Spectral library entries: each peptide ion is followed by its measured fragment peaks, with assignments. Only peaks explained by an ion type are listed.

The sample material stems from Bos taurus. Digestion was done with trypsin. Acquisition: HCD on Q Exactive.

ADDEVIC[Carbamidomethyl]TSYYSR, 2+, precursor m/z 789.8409
• 175.119(12) "y1"
• 302.098(24) "b3"
• 344.146(14) "internal DEV"
• 360.101(11) "internal DDE"
• 403.148(9) "a4"
• 413.130(7) "b4-H2O"
• 425.212(10) "y3"
• 431.140(43) "b4"
• 502.213(12) "a5"
• 530.208(23) "b5"
• 588.282(13) "y4"
• 675.313(24) "y5"
• 776.359(27) "y6"
• 919.370(7) "y7-NH3"
• 936.386(93) "y7"
• 1049.473(100) "y8"
• 1148.533(25) "y9"
Confidence: near certain, 99%

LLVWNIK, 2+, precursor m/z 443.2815
• 147.113(17) "y1"
• 159.091(19) "W immonium"
• 185.165(8) "internal LV-CO"
• 199.181(83) "a2"
• 213.159(4) "internal LV"
• 227.175(36) "b2"
• 260.193(15) "y2"
• 286.155(9) "internal VW"
• 301.131(13) "internal WN"
• 374.240(14) "y3"
• 400.198(30) "internal VWN"
• 414.214(6) "internal WNI"
• 513.283(5) "internal LVWN"
• 560.321(40) "y4"
• 659.389(100) "y5"
• 772.473(24) "y6"
Confidence: near certain, 99%

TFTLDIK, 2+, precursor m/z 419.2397
• 147.113(31) "y1"
• 201.123(4) "internal LD-CO"
• 221.128(100) "a2"
• 229.118(4) "internal LD"
• 249.123(14) "b2"
• 260.196(43) "y2"
• 312.153(4) "internal TLD-H2O"
• 330.165(34) "internal TLD"
• 375.224(15) "y3"
• 488.307(8) "y4"
• 560.275(6) "b5-H2O"
• 589.355(82) "y5"
• 736.425(8) "y6"
Confidence: near certain, 99%

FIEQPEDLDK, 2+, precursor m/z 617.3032
• 147.113(6) "y1"
• 199.107(2) "internal PE-CO"
• 215.139(3) "internal IE-CO"
• 227.102(7) "internal PE"
• 233.165(100) "a2"
• 240.098(11) "internal EQ-H2O"
• 243.134(3) "internal IE"
• 258.109(7) "internal EQ"
• 261.160(31) "b2"
• 262.136(4) "y2"
• 342.129(8) "internal PED"
• 358.676(10) "y6++"
• 371.192(2) "internal IEQ"
• 375.223(7) "y3"
• 390.200(8) "b3"
• 413.703(2) "y7-H2O++"
• 455.211(5) "internal PEDL"
• 490.248(7) "y4"
• 518.262(3) "b4"
• 570.240(14) "internal PEDLD"
• 619.299(3) "y5"
• 698.336(5) "y6-H2O"
• 716.345(83) "y6"
• 826.399(7) "y7-H2O"
• 827.380(21) "y7-NH3"
• 844.405(7) "y7"
• 955.439(16) "b8-NH3"
• 973.447(52) "y8"
• 1086.538(5) "y9"
Confidence: near certain, 99%